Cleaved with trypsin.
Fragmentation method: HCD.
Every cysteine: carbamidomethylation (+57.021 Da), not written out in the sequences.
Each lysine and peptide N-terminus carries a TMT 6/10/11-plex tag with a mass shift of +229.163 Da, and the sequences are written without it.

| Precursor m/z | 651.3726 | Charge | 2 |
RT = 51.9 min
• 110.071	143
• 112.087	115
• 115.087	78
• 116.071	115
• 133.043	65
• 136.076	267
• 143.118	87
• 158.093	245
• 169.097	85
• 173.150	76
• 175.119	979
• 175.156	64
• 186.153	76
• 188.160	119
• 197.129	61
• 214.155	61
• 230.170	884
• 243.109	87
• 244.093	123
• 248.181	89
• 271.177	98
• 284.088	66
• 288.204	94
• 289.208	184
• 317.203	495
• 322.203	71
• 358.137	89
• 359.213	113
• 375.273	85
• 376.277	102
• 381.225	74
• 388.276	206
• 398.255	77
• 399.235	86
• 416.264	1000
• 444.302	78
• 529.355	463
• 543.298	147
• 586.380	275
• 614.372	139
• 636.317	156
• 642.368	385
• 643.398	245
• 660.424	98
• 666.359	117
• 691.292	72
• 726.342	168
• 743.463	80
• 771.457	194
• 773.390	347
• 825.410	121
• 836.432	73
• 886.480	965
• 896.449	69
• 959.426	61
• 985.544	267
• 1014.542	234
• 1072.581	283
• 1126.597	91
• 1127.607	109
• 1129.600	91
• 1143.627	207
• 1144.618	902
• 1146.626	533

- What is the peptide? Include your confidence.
  SVLGGQDQLR
Chance of being right: 99%

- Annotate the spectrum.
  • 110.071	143 unassigned
• 112.087	115 imm(R-NH3)
• 115.087	78 unassigned
• 116.071	115 unassigned
• 133.043	65 unassigned
• 136.076	267 unassigned
• 143.118	87 unassigned
• 158.093	245 y1-NH3
• 169.097	85 unassigned
• 173.150	76 unassigned
• 175.119	979 y1
• 175.156	64 unassigned
• 186.153	76 unassigned
• 188.160	119 unassigned
• 197.129	61 unassigned
• 214.155	61 unassigned
• 230.170	884 tag ion
• 243.109	87 internal GGQ
• 244.093	123 internal QD
• 248.181	89 unassigned
• 271.177	98 y2-NH3
• 284.088	66 unassigned
• 288.204	94 y2
• 289.208	184 a1
• 317.203	495 b1
• 322.203	71 unassigned
• 358.137	89 internal GGQD
• 359.213	113 unassigned
• 375.273	85 unassigned
• 376.277	102 unassigned
• 381.225	74 unassigned
• 388.276	206 a2
• 398.255	77 unassigned
• 399.235	86 y3-NH3
• 416.264	1000 unassigned
• 444.302	78 unassigned
• 529.355	463 b3
• 543.298	147 unassigned
• 586.380	275 b4
• 614.372	139 unassigned
• 636.317	156 unassigned
• 642.368	385 precursor-H2O++
• 643.398	245 b5
• 660.424	98 unassigned
• 666.359	117 unassigned
• 691.292	72 unassigned
• 726.342	168 unassigned
• 743.463	80 a6
• 771.457	194 b6
• 773.390	347 y7
• 825.410	121 unassigned
• 836.432	73 unassigned
• 886.480	965 b7
• 896.449	69 unassigned
• 959.426	61 unassigned
• 985.544	267 y9
• 1014.542	234 b8
• 1072.581	283 unassigned
• 1126.597	91 unassigned
• 1127.607	109 unassigned
• 1129.600	91 unassigned
• 1143.627	207 unassigned
• 1144.618	902 unassigned
• 1146.626	533 unassigned

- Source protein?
  WD repeat-containing protein 18 (WDR18, Q9BV38), residues 390 to 399.